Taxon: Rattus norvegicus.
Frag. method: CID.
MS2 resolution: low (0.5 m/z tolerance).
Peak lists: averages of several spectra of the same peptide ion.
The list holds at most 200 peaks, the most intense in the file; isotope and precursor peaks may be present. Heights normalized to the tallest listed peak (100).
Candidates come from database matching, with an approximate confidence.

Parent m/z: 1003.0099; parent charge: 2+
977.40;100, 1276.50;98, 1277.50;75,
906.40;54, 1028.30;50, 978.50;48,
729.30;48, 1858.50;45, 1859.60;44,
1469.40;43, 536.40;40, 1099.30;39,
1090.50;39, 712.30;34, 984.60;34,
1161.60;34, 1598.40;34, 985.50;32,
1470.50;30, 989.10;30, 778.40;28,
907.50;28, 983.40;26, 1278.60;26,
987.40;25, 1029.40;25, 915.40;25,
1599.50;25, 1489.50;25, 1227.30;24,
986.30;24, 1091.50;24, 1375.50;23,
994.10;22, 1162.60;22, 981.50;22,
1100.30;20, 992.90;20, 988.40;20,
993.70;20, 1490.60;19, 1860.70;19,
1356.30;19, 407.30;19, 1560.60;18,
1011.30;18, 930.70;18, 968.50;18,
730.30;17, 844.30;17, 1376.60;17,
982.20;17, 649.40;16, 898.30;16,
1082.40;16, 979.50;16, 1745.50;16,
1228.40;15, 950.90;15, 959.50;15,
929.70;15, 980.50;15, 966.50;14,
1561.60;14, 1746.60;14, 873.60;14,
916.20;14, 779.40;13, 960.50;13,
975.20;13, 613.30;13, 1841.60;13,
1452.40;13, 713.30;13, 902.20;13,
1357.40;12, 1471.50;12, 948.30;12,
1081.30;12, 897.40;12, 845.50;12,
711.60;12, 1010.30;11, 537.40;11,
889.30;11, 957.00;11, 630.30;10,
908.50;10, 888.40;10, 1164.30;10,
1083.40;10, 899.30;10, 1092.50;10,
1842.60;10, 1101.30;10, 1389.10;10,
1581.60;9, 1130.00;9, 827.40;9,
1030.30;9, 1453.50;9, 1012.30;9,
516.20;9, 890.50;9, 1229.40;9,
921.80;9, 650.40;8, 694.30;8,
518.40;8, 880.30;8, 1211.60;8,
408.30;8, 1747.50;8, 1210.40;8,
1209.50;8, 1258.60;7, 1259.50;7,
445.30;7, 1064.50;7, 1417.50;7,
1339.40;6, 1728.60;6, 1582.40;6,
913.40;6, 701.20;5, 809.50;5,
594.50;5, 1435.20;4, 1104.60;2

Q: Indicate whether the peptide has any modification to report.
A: No modification to report.

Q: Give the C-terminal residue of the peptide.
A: Residue: lysine (K).

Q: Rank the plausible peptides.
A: SDLEANVDALAQEIEFLK (high)

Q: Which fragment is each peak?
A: y_8 = 977.40 | y_11 = 1276.50 | y_11 isotope = 1277.50 | y_7 = 906.40 | b_10 = 1028.30 | y_8 isotope = 978.50 | b_7 = 729.30 | b_14 = 1469.40 | y_4 = 536.40 | b_11 = 1099.30 | y_9 = 1090.50 | b_7-NH3 = 712.30 | y_10 = 1161.60 | b_15 = 1598.40 | b_14 isotope = 1470.50 | y_6 = 778.40 | y_7 isotope = 907.50 | b_10 isotope = 1029.40 | b_9 = 915.40 | b_15 isotope = 1599.50 | y_13 = 1489.50 | b_12 = 1227.30 | y_9 isotope = 1091.50 | y_12 = 1375.50 | parent-H2O++ = 994.10 | y_10 isotope = 1162.60 | b_11 isotope = 1100.30 | y_13 isotope = 1490.60 | y_3 = 407.30 | y_14 = 1560.60 | b_10-NH3 = 1011.30 | b_7 isotope = 730.30 | b_8 = 844.30 | y_12 isotope = 1376.60 | y_5 = 649.40 | b_9-NH3 = 898.30 | b_11-NH3 = 1082.40 | b_12 isotope = 1228.40 | y_17++ or y_8-H2O = 959.50 | y_14 isotope = 1561.60 | y_6 isotope = 779.40 | b_7-NH3 isotope = 713.30 | b_11-H2O = 1081.30 | b_10-H2O = 1010.30 | y_4 isotope = 537.40 | y_7-NH3 = 889.30 | b_6 = 630.30 | y_7-H2O = 888.40 | b_11-NH3 isotope = 1083.40 | b_9-NH3 isotope = 899.30 | b_15-NH3 = 1581.60 | b_10-NH3 isotope = 1012.30 | b_5 = 516.20 | y_5 isotope = 650.40 | b_12-NH3 = 1210.40 | b_12-H2O = 1209.50 | y_11-H2O = 1258.60 | b_4 = 445.30 | b_13-NH3 = 1339.40 | b_16-NH3 = 1728.60 | b_15-NH3 isotope = 1582.40 | a_7 = 701.20

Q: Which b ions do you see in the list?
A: b4, b5, b6, b7, b8, b9, b10, b11, b12, b14 and b15.

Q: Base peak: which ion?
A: For m/z 977.40, the assignment is y_8: the last 8 residues (AQEIEFLK), charge 1+.

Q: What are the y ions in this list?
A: y3, y4, y5, y6, y7, y8, y9, y10, y11, y12, y13 and y14.